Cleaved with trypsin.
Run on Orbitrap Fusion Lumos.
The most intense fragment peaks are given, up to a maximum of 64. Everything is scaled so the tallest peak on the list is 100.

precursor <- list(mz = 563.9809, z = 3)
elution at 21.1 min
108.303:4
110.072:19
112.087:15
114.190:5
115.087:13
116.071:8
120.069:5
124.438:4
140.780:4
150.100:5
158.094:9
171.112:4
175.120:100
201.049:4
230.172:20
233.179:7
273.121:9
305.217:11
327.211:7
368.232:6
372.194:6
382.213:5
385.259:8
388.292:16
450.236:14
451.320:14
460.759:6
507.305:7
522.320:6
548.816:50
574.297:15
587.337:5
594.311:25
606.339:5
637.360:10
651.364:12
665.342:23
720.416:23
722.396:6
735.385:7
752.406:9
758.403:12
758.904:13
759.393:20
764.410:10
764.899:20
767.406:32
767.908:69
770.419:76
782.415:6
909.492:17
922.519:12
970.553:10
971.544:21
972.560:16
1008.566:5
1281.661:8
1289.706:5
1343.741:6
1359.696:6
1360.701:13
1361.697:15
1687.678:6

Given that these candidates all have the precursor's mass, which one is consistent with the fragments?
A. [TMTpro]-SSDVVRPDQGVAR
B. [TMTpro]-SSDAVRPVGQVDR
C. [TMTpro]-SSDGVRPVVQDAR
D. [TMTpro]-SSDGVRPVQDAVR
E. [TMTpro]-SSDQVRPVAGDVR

The answer is [TMTpro]-SSDAVRPVGQVDR, option B. b and y ions with a match: 5 for A, 12 for B, 5 for C, 5 for D and 7 for E.

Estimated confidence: 0.99
Peak assignments:
y1+ +R: 175.12
y5+: 574.30
y7+ +PV: 770.42
y10++ +AVR: 548.82
y11++ +D: 606.34
b3+ +[TMTpro]-SSD: 594.31
b4+ +A: 665.34
b5+ +V: 764.41
b6++ +R: 460.76
b9++ +PVG: 587.34
b10++ +Q: 651.36
b12++ +VD: 758.40
y1-NH3+: 158.09
y2-NH3+: 273.12
y3-NH3+: 372.19
y7-H2O+: 752.41
y8-NH3+: 909.49
y9-NH3+: 1008.57
y12-NH3+: 1281.66
int(AV): 171.11
int(PVGQ): 382.21
imm. R-NH3: 112.09
cleaved tag: 305.22
b12++ isotope: 758.90